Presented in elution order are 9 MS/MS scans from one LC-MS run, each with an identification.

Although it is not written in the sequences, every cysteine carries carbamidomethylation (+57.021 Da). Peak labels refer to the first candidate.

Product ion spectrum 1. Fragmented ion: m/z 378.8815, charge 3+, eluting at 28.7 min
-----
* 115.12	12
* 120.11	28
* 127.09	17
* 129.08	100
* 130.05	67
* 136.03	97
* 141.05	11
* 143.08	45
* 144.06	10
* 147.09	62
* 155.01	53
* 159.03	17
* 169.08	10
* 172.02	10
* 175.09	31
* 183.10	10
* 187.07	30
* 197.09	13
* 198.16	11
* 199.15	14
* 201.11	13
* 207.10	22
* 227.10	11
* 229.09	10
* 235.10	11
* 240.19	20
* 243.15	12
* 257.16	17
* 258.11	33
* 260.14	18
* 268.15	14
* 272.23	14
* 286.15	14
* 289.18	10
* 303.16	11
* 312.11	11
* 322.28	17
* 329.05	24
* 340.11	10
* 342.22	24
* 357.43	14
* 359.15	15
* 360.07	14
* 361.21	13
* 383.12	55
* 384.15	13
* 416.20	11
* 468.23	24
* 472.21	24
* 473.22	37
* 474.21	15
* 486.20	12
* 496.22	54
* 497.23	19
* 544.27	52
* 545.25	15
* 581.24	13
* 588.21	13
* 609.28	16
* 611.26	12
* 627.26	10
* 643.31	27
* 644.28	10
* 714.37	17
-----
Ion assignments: 175.09 y1 +R, 303.16 y2 +K, 416.20 y3 +I, 473.22 y4 +G, 544.27 y5 +A, 643.31 y6 +V, 322.28 y6++, 714.37 y7 +A, 486.20 y10++ +ADA, 235.10 b2 +YA, 207.10 a2, 136.03 imm. Y, 474.21 y4 iso1, 545.25 y5 iso1, 644.28 y6 iso1
Top candidate: YADAAVAGIKR, probability 99%
Modified residues: none
Calculated mass: 1133.6193 Da

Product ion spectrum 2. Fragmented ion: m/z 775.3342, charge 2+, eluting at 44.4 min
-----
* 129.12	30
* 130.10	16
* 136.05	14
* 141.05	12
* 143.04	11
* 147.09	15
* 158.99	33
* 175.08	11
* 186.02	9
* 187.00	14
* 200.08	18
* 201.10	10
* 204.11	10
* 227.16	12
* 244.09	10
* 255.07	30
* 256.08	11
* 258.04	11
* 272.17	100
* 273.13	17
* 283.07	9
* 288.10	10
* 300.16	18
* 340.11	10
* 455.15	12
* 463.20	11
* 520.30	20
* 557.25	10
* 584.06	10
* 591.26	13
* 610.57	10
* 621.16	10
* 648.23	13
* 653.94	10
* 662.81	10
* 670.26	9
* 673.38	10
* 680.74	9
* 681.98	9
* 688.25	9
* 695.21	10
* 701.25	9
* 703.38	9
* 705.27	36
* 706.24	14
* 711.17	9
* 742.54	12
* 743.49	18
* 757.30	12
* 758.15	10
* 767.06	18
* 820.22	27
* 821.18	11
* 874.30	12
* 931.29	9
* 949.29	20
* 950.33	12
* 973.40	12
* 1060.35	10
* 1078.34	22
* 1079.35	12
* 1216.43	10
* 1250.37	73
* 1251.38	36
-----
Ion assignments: 147.09 y1 +K, 463.20 y4 +CGV, 520.30 y5 +G, 591.26 y6 +A, 648.23 y7 +G, 705.27 y8 +G, 820.22 y9 +D, 949.29 y10 +E, 1078.34 y11 +E, 1250.37 y13 +GD, 300.16 b2 +WI, 129.12 y1-H2O, 688.25 y8-NH3, 1060.35 y11-H2O, 272.17 a2, 874.30 a8, 931.29 y10-H2O or a9, 706.24 y8 iso1, 821.18 y9 iso1, 950.33 y10 iso1, 1079.35 y11 iso1, 1251.38 y13 iso1
Top candidate: WIGDEEDGGAGCGVK, probability 99%
Modified residues: only the fixed ones
Calculated mass: 1548.6515 Da

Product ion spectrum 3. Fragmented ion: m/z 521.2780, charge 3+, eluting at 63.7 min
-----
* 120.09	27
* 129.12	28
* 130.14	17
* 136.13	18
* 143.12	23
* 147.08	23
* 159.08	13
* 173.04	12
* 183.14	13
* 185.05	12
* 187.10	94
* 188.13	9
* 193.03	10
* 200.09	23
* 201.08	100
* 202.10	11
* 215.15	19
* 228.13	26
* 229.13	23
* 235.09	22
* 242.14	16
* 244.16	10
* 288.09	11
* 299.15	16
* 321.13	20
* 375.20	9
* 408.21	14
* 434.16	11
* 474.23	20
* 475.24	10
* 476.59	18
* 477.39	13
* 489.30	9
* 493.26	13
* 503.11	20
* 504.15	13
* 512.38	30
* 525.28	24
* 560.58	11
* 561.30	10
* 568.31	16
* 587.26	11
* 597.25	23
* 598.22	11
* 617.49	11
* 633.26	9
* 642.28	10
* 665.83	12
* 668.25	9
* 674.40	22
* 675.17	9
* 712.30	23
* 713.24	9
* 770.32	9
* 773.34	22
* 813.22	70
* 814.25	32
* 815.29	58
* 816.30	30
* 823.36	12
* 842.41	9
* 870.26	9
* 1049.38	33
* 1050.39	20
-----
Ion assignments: 147.08 y1 +K, 815.29 y7, 408.21 y7++, 476.59 y8++ +H, 1049.38 y9 +P, 525.28 y9++, 617.49 y11++ +LA, 674.40 y12++ +N, 215.15 b2 +TL, 187.10 a2, 120.09 imm. F, 136.13 imm. Y, 816.30 y7 iso1, 1050.39 y9 iso1
Top candidate: TLNLAPHPYGGFFK, probability 99%
Modified residues: none
Calculated mass: 1560.8089 Da

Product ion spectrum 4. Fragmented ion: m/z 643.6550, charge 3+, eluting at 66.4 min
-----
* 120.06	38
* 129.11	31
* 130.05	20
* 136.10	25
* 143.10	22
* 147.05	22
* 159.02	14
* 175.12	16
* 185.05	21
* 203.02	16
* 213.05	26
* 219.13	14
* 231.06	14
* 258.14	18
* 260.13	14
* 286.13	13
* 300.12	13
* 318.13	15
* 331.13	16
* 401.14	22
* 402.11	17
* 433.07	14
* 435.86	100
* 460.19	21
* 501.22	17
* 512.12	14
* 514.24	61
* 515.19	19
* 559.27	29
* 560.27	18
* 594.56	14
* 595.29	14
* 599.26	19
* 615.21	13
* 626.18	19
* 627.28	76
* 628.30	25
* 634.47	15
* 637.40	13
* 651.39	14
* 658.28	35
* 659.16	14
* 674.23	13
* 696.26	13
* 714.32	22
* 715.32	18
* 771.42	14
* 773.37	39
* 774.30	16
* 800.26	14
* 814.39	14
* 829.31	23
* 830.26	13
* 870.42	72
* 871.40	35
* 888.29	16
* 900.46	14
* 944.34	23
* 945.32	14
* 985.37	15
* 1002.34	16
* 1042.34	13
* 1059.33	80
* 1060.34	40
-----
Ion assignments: 147.05 y1 +K, 260.13 y2 +L, 331.13 y3 +A, 460.19 y4 +E, 559.27 y5 +V, 658.28 y6 +V, 773.37 y7 +D, 870.42 y8 +P, 435.86 y8++, 985.37 y9 +D, 286.13 b2 +RE, 401.14 b3 +D, 514.24 b4 +L, 627.28 b5 +L, 714.32 b6 +S, 829.31 b7 +D, 944.34 b8 +D, 1059.33 b9 +D, 800.26 b14++, 696.26 b6-H2O, 129.11 a1 or y1-H2O, 599.26 a5 or y11-H2O++, 515.19 b4 iso1, 628.30 b5 iso1, 659.16 y6 iso1, 774.30 y7 iso1, 830.26 b7 iso1, 871.40 y8 iso1, 945.32 b8 iso1, 1060.34 b9 iso1
Top candidate: REDLLSDDDPDVVEALK, probability 99%
Modified residues: none
Calculated mass: 1927.9375 Da

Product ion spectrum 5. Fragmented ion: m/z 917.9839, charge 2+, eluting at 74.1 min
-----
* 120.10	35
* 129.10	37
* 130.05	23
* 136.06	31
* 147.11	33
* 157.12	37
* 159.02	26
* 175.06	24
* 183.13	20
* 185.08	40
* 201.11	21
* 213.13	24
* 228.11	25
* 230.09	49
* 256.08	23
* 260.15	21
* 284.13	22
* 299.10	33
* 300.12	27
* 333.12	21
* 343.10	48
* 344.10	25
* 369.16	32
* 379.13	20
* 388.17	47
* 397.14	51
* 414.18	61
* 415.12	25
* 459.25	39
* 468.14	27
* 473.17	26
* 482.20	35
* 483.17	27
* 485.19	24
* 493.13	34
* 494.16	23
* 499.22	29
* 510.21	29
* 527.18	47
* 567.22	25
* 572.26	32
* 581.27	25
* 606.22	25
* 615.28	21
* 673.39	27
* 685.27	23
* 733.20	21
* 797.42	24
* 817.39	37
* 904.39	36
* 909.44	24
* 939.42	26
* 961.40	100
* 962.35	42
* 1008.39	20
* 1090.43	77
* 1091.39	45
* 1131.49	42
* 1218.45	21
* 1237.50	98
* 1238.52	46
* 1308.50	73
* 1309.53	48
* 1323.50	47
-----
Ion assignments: 147.11 y1 +K, 260.15 y2 +L, 388.17 y4 +GA, 459.25 y5 +A, 572.26 y6 +L, 673.39 y7 +T, 817.39 y9 +GS, 904.39 y10 +S, 961.40 y11 +G, 1090.43 y12 +E, 1237.50 y13 +F, 1308.50 y14 +A, 185.08 b2 +AI, 414.18 b4 +DN, 527.18 b5 +L, 129.10 y1-H2O, 397.14 b4-NH3, 510.21 b5-NH3, 581.27 b6-NH3, 157.12 a2, 499.22 a5, 120.10 imm. F, 962.35 y11 iso1, 1091.39 y12 iso1, 1238.52 y13 iso1, 1309.53 y14 iso1
Top candidate: AIDNLAFEGSGSTLAGALK, probability 99%
Modified residues: none
Calculated mass: 1833.9472 Da

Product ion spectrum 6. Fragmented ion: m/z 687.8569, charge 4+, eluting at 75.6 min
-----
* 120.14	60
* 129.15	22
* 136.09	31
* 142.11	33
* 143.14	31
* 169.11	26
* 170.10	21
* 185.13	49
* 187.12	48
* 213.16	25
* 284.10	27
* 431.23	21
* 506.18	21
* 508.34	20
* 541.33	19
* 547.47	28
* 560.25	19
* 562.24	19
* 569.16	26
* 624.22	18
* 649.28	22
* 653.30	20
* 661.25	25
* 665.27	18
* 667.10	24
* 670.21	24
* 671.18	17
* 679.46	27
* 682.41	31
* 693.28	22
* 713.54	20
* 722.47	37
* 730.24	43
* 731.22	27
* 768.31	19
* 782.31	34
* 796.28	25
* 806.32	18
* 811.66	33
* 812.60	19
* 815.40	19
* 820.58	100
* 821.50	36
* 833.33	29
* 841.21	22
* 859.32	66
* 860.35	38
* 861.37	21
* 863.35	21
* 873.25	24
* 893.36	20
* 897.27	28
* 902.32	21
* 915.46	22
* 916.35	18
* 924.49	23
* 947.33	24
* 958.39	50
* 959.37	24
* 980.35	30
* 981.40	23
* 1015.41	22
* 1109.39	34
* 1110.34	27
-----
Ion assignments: 284.10 y2 +HK, 431.23 y3 +F, 560.25 y4 +E, 730.24 y6 +GL, 859.32 y7 +E, 958.39 y8 +V, 722.47 y13++, 820.58 y15++ +PV, 547.47 y15+++, 562.24 b5, 661.25 b6 +V, 833.33 b8 +TA, 980.35 b9 +F, 1109.39 b10 +E, 653.30 b12++ +PV, 782.31 b15++ +SNG, 815.40 b8-H2O, 185.13 a2, 213.16 b2 or b4++, 120.14 imm. F, 860.35 y7 iso1, 959.37 y8 iso1, 981.40 b9 iso1, 1110.34 b10 iso1
Top candidate: LVDPHVTAFEPVSNGNLVEGLEFHK, probability 99%
Modified residues: none
Calculated mass: 2747.3919 Da

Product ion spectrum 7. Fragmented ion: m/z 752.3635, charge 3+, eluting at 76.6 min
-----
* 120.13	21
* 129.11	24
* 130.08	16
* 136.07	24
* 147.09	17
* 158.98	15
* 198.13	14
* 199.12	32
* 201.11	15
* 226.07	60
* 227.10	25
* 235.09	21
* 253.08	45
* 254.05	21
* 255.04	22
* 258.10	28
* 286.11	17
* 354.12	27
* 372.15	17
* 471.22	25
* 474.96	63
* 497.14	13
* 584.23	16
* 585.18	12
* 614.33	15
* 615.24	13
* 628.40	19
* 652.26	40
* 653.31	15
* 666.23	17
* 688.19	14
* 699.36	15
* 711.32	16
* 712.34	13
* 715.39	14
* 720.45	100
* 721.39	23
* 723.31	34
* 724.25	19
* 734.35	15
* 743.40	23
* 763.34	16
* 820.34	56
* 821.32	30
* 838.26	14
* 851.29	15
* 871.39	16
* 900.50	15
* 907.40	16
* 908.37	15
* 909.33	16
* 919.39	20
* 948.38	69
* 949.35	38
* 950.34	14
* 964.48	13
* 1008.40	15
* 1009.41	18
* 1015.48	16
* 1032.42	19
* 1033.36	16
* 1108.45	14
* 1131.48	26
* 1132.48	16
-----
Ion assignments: 147.09 y1 +K, 652.26 y6, 723.31 y7 +A, 851.29 y8 +Q, 948.38 y9 +P, 474.96 y9++, 614.33 b6, 1108.45 b10, 497.14 b5-H2O, 711.32 b7-NH3, 129.11 b2 or y1-H2O, 871.39 b8-NH3 or y17++, 120.13 imm. F, 136.07 imm. Y, 158.98 imm. W, 653.31 y6 iso1, 724.25 y7 iso1, 949.35 y9 iso1
Top candidate: AGTVWVNCYGAGAPQAPFGGFK, probability 90%
Modified residues: only the fixed ones
Calculated mass: 2254.0630 Da

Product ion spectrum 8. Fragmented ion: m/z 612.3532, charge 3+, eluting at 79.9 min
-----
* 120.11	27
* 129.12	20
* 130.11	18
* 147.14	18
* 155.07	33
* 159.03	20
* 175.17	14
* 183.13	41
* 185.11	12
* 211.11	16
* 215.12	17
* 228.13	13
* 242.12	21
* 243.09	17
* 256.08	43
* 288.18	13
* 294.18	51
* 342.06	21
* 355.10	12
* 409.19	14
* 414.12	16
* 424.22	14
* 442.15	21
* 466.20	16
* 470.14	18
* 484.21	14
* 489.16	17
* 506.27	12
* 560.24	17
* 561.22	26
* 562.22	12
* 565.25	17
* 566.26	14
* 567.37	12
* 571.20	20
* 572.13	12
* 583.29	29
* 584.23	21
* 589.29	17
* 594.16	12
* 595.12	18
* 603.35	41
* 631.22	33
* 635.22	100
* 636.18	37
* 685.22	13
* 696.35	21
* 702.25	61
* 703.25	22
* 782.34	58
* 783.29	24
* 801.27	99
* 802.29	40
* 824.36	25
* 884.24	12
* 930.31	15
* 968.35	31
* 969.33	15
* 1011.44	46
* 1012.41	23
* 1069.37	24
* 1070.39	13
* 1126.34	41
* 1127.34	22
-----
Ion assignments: 175.17 y1 +R, 560.24 y4 +QQE, 631.22 y5 +A, 702.25 y6 +A, 801.27 y7 +V, 1011.44 y9 +PI, 506.27 y9++, 484.21 b4, 583.29 b5 +V, 696.35 b6 +L, 824.36 b7 +Q, 603.35 b11++, 414.12 y3-H2O, 685.22 y6-NH3, 561.22 y10-H2O++, 466.20 b4-H2O, 565.25 b5-H2O, 215.12 a2, 703.25 y6 iso1, 802.29 y7 iso1, 1012.41 y9 iso1
Top candidate: ELIQVLQPIVAAQQER, probability 99%
Modified residues: none
Calculated mass: 1834.0312 Da

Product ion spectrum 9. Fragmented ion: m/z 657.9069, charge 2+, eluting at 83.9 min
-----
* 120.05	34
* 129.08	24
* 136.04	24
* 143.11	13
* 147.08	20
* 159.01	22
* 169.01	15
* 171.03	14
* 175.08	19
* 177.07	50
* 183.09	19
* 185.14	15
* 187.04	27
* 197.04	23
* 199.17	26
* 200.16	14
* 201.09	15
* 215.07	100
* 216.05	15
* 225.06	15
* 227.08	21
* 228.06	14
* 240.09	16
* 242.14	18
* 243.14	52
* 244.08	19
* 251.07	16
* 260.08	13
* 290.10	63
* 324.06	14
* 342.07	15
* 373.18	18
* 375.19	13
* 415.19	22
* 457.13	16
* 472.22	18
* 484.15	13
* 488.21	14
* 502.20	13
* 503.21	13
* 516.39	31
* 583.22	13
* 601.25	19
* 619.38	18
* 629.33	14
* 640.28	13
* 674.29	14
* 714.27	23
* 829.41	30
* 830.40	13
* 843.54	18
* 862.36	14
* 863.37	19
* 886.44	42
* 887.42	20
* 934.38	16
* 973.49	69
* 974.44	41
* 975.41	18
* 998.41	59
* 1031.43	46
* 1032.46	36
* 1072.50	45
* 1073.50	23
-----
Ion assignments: 147.08 y1 +K, 260.08 y2 +I, 373.18 y3 +I, 472.22 y4 +V, 619.38 y5 +F, 829.41 y7 +PL, 415.19 y7++, 886.44 y8 +G, 973.49 y9 +S, 1072.50 y10 +V, 243.14 b2 +EI, 342.07 b3 +V, 583.22 b6 +SGP, 129.08 y1-H2O, 242.14 y2-H2O, 601.25 y5-H2O, 225.06 b2-H2O, 324.06 b3-H2O, 215.07 a2, 120.05 imm. F, 830.40 y7 iso1, 887.42 y8 iso1, 974.44 y9 iso1, 1073.50 y10 iso1
Top candidate: EIVSGPLFVIIK, probability 99%
Modified residues: none
Calculated mass: 1313.7959 Da

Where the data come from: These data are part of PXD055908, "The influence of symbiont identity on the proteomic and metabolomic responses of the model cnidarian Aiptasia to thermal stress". The sample analysed here came from Exaiptasia diaphana. The sample: material: host tissue fraction (symbionts removed). enzyme=trypsin. Acquisition: HCD on Orbitrap Fusion Lumos. Fragment masses are of low resolution, good to about 0.5 m/z.